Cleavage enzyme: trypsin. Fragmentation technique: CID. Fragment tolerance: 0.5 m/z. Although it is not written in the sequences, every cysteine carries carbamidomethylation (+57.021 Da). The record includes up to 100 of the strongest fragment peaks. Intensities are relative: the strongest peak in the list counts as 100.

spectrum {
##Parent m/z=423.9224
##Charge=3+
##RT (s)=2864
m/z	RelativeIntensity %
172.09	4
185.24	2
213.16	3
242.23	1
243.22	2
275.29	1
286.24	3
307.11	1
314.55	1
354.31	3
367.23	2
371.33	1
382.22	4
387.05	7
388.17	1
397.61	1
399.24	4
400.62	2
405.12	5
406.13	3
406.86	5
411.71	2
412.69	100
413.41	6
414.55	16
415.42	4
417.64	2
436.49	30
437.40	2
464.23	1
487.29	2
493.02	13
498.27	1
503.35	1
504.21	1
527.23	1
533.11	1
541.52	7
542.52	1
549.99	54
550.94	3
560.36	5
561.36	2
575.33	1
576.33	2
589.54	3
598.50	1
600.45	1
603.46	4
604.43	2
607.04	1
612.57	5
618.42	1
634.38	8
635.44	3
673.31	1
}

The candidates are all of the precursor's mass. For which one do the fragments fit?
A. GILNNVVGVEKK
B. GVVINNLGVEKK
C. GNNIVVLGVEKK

Candidate C, GNNIVVLGVEKK.

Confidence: secure
Fragment assignments: 560.36 [y5], 436.49 [y8++], 493.02 [y9++], 549.99 [y10++], 172.09 [b2], 286.24 [b3], 399.24 [b4], 382.22 [b4-NH3], 561.36 [y5 isotope]